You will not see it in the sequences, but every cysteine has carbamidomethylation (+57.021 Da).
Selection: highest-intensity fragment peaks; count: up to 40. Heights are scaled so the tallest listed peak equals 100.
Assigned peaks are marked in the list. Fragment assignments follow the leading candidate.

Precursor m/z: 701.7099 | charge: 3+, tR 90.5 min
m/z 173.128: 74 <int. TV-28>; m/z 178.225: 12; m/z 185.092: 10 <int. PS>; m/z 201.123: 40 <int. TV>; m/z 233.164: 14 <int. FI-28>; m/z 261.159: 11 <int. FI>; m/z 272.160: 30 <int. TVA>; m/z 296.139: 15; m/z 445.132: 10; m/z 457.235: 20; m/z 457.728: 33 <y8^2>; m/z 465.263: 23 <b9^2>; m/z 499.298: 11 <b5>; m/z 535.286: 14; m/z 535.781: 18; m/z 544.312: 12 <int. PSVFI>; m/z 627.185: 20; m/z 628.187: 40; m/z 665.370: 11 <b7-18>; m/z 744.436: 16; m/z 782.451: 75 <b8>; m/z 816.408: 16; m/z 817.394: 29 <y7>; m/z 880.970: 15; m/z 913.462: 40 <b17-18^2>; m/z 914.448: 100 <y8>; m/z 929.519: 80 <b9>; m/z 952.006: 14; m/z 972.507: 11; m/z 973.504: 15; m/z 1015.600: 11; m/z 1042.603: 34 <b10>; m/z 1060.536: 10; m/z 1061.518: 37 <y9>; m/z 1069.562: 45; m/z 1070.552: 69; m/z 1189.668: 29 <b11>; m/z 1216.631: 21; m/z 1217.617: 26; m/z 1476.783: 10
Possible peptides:
1. RTVAAPSVFIFPPSDEQ[Deamidated]LK | likely
Neutral mass: 2102.108 Da

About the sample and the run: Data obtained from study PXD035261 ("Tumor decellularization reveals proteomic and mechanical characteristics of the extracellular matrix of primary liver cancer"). The sample comes from Homo sapiens. Cleaved with trypsin. The fragmentation method was HCD, and the measurements were made on Orbitrap Fusion Lumos.